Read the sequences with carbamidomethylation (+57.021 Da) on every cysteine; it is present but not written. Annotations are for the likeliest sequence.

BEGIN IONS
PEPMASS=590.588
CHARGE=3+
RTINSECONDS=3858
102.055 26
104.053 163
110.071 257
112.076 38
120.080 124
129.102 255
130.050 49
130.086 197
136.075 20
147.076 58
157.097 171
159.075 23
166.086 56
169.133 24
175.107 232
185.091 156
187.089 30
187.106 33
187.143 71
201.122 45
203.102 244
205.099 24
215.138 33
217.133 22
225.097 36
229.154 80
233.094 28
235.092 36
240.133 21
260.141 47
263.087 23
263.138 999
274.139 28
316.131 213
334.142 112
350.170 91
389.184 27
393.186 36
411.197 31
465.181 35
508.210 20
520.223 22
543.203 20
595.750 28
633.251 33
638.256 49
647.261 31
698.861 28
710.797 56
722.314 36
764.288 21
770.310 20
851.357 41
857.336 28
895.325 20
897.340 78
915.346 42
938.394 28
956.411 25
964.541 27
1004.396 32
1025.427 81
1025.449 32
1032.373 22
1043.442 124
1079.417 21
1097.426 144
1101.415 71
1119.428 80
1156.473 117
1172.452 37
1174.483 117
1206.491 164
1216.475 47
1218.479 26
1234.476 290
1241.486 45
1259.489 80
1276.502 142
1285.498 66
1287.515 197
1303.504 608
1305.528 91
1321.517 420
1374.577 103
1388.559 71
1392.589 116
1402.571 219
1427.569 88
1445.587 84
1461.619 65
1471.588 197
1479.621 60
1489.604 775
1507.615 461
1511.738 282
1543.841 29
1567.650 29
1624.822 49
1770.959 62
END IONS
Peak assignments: y2 = 263.14, b13-H2O = 1489.60, b11-H2O = 1303.50, b13 = 1507.62, b11 = 1321.52, b10 = 1234.48, imm H = 110.07, b2 = 203.10, a2 = 175.11, b12-H2O = 1402.57, b3-H2O = 316.13, a10 = 1206.49, imm M = 104.05, b2-H2O = 185.09, b9 = 1097.43, imm F = 120.08, b3 = 334.14, y3 = 350.17, a13 = 1479.62, b12++ = 710.80, y1 = 166.09, internal MK = 260.14, b10-H2O = 1216.48, b7 = 851.36, b6 = 722.31, internal MM-CO = 235.09, internal HS = 225.10, b4 = 465.18, internal SV = 187.11, internal HSVS = 411.20, y13 = 1567.65, internal SVS = 274.14, internal TM = 233.09, internal MKE = 389.18, imm E = 102.06, internal TM-CO = 205.10, internal MM = 263.09, internal MMKE = 520.22, b9-H2O = 1079.42
Suggested sequence: TTMMKEEMDHSVSPF 0.99
Modifications: none | Chemical formula: C74H116N18O26S3 | Intensity explained: 61% | Backbone bonds with an ion: 11 of 14 | Species: Mus musculus | Precursor neutral mass: 1768.742 Da | Order not shown by the fragments: K5-E6, M8-D9

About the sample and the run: The sample material stems from Mus musculus. Protease: none. Analysis was carried out on Q Exactive.